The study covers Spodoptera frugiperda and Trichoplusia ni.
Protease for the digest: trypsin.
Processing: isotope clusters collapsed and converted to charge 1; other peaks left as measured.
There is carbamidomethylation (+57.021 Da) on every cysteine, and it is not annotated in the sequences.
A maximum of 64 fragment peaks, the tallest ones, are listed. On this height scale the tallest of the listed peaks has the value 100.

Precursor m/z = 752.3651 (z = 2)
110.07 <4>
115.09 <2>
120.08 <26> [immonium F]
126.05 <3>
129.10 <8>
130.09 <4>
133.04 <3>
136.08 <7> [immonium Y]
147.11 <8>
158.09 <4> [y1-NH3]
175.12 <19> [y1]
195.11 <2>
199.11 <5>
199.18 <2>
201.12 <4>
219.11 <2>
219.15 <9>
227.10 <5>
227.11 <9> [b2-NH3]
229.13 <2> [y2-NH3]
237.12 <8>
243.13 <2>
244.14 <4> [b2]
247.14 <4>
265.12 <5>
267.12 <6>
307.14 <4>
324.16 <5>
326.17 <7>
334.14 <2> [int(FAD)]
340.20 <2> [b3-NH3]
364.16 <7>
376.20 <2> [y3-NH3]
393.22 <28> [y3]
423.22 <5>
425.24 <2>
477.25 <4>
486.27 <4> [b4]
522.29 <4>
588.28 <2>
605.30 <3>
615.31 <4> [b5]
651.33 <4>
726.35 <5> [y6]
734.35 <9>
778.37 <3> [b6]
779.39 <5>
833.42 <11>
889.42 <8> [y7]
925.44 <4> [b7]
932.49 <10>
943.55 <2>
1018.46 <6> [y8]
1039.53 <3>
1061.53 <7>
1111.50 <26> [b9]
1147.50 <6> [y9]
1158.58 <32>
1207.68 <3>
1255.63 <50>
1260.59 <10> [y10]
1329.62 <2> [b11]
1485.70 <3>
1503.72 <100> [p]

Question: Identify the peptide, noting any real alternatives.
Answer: {"SRLEEYFADFAR": "near certain"}

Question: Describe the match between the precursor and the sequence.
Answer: Theory gives m/z 752.3650; the error is then +0.2 ppm.

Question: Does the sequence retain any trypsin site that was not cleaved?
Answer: 1, after R2.

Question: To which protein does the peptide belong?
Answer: Guanine nucleotide-binding protein G(s) subunit alpha (LOC118277347, A0A9R0DS87, Spodoptera frugiperda), residues 291 to 302; it is shared, with other genes numbering 1.

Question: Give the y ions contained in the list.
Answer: y1, y3, y6, y7, y8, y9 and y10.